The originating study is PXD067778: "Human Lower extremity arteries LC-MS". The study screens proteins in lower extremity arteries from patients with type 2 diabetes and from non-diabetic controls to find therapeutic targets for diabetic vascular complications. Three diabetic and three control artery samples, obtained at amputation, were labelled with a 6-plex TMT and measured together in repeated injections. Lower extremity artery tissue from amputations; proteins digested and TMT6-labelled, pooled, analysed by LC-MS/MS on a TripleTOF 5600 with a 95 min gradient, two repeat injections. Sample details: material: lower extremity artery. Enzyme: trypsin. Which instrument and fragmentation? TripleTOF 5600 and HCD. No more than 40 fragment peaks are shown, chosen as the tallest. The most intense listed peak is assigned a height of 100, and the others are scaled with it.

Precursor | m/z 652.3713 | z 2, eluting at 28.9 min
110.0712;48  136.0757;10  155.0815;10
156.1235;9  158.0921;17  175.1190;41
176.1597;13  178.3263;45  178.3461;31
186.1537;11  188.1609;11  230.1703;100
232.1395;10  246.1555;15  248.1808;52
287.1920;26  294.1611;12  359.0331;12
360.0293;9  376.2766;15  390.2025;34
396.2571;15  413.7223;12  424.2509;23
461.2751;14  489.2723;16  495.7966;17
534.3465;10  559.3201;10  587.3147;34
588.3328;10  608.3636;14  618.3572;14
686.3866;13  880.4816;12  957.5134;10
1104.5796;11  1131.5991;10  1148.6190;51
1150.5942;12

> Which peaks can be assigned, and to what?
- y1, 175.1190
- y2, 246.1555
- y6, 618.3572
- y8, 880.4816
- b1, 287.1920
- b2, 424.2509
- b3, 587.3147
- b4, 686.3866
- y1-17, 158.0921
- b6-18(2+), 413.7223
- a2, 396.2571
- a3, 559.3201
- Imm-H, 110.0712
- Imm-Y, 136.0757
- intact tag, 230.1703

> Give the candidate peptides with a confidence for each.
- (+229.16)-GHYVGTLTAR	very high, 99%